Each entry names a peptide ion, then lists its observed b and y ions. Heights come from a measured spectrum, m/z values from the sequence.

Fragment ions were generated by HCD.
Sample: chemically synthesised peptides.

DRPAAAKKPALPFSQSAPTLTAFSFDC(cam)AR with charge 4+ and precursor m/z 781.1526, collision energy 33
(175.119, 383) <y1>; (246.156, 48) <y2>; (272.135, 161) <b2>; (406.187, 424) <y3>; (484.277, 114) <b14^3>;
(511.262, 93) <b5>; (521.214, 293) <y4>; (526.963, 70) <b15^3>; (555.974, 73) <b16^3>; (560.335, 279) <b11^2>;
(579.653, 114) <b17^3>; (582.299, 148) <b6>; (668.282, 489) <y5>; (682.396, 160) <b13^2>; (693.330, 245) <y12^2>;
(710.394, 220) <b7>; (725.912, 145) <b14^2>; (755.314, 900) <y6>; (789.941, 100) <b15^2>; (833.457, 143) <b16^2>;
(838.489, 196) <b8>; (868.976, 903) <b17^2>; (902.383, 999) <y7>; (918.474, 93) <y26^3>; (968.026, 150) <b19^2>;
(973.420, 401) <y8>; (1074.467, 452) <y9>; (1110.610, 93) <b22^2>; (1119.663, 165) <b11>; (1187.551, 96) <y10>;
(1385.652, 238) <y12>

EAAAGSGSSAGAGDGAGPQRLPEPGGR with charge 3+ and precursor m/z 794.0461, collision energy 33
(175.119, 108) <y1>; (201.087, 419) <b2>; (272.124, 433) <b3>; (289.162, 24) <y3>; (343.161, 78) <b4>;
(386.215, 684) <y4>; (400.183, 23) <b5>; (582.318, 49) <y11^2>; (612.310, 171) <y6>; (646.347, 999) <y13^2>;
(703.860, 69) <y14^2>; (725.394, 74) <y7>; (732.371, 233) <y15^2>; (767.890, 138) <y16^2>; (796.400, 527) <y17^2>;
(831.919, 335) <y18^2>; (875.435, 290) <y19^2>; (918.951, 179) <y20^2>; (947.462, 306) <y21^2>; (990.978, 187) <y22^2>;
(1019.488, 494) <y23^2>; (1055.007, 170) <y24^2>; (1090.526, 76) <y25^2>

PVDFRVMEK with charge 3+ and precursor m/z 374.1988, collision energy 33
(147.113, 999) <y1>; (197.128, 240) <b2>; (276.155, 140) <y2>; (308.166, 225) <b5^2>; (312.155, 257) <b3>;
(357.700, 145) <b6^2>; (405.221, 944) <y6^2>; (407.196, 128) <y3>; (423.221, 68) <b7^2>; (462.734, 502) <y7^2>;
(512.268, 549) <y8^2>; (662.365, 61) <y5>; (809.434, 205) <y6>; (924.461, 268) <y7>

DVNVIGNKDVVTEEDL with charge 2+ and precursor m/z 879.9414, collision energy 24
(132.102, 144) <y1>; (215.103, 107) <b2>; (247.129, 260) <y2>; (329.146, 758) <b3>; (376.171, 301) <y3>;
(428.214, 999) <b4>; (478.246, 22) <b9^2>; (505.214, 172) <y4>; (527.780, 66) <b10^2>; (541.298, 328) <b5>;
(577.314, 82) <b11^2>; (598.320, 59) <b6>; (606.262, 489) <y5>; (627.838, 129) <b12^2>; (692.359, 111) <b13^2>;
(705.330, 171) <y6>; (712.362, 47) <b7>; (756.881, 107) <b14^2>; (804.399, 14) <y7>; (814.394, 148) <b15^2>;
(822.428, 31) <y15^2>; (840.457, 48) <b8>; (955.484, 122) <b9>; (1047.520, 27) <y9>; (1054.553, 458) <b10>;
(1153.621, 833) <b11>; (1161.563, 59) <y10>; (1218.585, 336) <y11>; (1254.669, 138) <b12>; (1331.669, 183) <y12>;
(1383.711, 78) <b13>

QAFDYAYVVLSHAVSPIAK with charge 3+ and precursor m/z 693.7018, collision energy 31
(147.113, 458) <y1>; (200.103, 455) <b2>; (218.150, 649) <y2>; (331.234, 40) <y3>; (347.171, 193) <b3>;
(411.745, 349) <y8^2>; (428.287, 501) <y4>; (455.261, 273) <y9^2>; (462.198, 48) <b4>; (511.803, 298) <y10^2>;
(515.319, 524) <y5>; (561.338, 434) <y11^2>; (610.872, 409) <y12^2>; (614.387, 333) <y6>; (685.424, 999) <y7>;
(692.403, 687) <y13^2>; (696.299, 36) <b6>; (727.922, 700) <y14^2>; (809.454, 390) <y15^2>; (822.483, 526) <y8>;
(859.362, 46) <b7>; (866.967, 297) <y16^2>; (909.515, 770) <y9>; (976.020, 49) <y18^2>; (1022.599, 520) <y10>;
(1121.668, 471) <y11>; (1220.736, 185) <y12>; (1383.799, 98) <y13>

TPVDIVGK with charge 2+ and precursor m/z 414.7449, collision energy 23
(147.113, 54) <y1>; (199.108, 115) <b2>; (204.134, 85) <y2>; (298.176, 38) <b3>; (303.203, 29) <y3>;
(315.695, 22) <y6^2>; (364.221, 999) <y7^2>; (413.203, 27) <b4>; (416.287, 28) <y4>; (526.287, 31) <b5>;
(531.314, 118) <y5>; (625.356, 25) <b6>; (630.382, 268) <y6>; (727.435, 127) <y7>

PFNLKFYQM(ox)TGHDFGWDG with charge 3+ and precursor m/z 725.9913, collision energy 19
(191.066, 936) <y2>; (245.128, 212) <b2>; (359.171, 69) <b3>; (377.146, 105) <y3>; (434.167, 37) <y4>;
(472.255, 67) <b4>; (519.774, 66) <b8^2>; (581.235, 37) <y5>; (593.292, 51) <b9^2>; (740.856, 62) <b12^2>;
(798.369, 124) <b13^2>; (852.859, 55) <y14^2>; (871.903, 254) <b14^2>; (890.343, 39) <y8>; (900.414, 536) <b15^2>;
(909.401, 70) <y15^2>; (966.423, 324) <y16^2>; (991.390, 44) <y9>; (993.454, 999) <b16^2>; (1039.957, 99) <y17^2>;
(1050.967, 89) <b17^2>

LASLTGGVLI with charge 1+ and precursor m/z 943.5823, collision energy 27
(245.186, 182) <y2>; (272.160, 129) <b3>; (486.292, 179) <b5>; (559.345, 234) <y6>; (600.335, 193) <b7>;
(699.404, 999) <b8>; (759.461, 169) <y8>; (812.488, 358) <b9>

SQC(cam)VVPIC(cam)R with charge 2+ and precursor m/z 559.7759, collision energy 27
(175.119, 33) <y1>; (216.098, 388) <b2>; (273.147, 13) <y4^2>; (322.681, 5) <y5^2>; (335.150, 25) <y2>;
(376.129, 224) <b3>; (448.234, 11) <y3>; (452.231, 101) <y7^2>; (475.197, 146) <b4>; (516.260, 12) <y8^2>;
(545.286, 999) <y4>; (574.265, 74) <b5>; (644.355, 515) <y5>; (743.423, 332) <y6>; (784.402, 5) <b7>;
(903.454, 718) <y7>